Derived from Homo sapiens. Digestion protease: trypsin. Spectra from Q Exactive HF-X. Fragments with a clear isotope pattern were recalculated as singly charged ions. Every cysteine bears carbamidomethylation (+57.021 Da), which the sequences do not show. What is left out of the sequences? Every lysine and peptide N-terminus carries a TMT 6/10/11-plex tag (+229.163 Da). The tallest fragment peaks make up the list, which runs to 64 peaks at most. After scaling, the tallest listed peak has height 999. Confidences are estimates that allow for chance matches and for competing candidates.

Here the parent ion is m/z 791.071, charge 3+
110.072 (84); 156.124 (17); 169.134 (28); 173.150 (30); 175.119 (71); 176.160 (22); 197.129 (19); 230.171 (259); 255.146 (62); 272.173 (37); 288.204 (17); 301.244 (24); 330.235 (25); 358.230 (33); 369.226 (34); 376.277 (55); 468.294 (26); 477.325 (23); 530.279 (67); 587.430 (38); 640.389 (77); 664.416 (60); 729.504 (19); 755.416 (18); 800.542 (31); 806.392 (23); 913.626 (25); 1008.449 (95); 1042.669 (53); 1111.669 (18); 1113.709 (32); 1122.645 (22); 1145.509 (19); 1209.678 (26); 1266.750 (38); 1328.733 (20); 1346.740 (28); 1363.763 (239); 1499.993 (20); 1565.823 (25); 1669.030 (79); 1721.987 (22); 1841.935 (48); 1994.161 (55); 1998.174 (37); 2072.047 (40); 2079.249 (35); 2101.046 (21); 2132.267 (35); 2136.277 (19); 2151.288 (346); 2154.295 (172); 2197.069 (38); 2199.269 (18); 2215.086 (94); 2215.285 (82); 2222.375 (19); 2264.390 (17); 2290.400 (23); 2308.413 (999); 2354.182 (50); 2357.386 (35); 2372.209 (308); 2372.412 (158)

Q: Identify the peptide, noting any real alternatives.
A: QGDFESDHSGYVRPVPVPR
ID confidence: 99%

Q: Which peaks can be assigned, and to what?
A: [(230.171, "cleaved tag"), (1363.763, "y12"), (1008.449, "b7"), (110.072, "immonium H"), (175.119, "y1"), (530.279, "b3"), (255.146, "y2-NH3"), (664.416, "y6"), (1841.935, "y16"), (272.173, "y2"), (358.230, "b1"), (1346.740, "y12-NH3"), (1209.678, "y11-NH3"), (468.294, "y4"), (330.235, "a1"), (1565.823, "y14"), (806.392, "b5"), (1122.645, "y10-NH3"), (1145.509, "b8")]

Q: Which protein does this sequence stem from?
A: Structural maintenance of chromosomes flexible hinge domain-containing protein 1 (SMCHD1, A6NHR9), residues 208 to 226.

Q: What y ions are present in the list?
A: y1, y2, y4, y6, y12, y14 and y16.

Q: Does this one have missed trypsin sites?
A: No missed cleavages.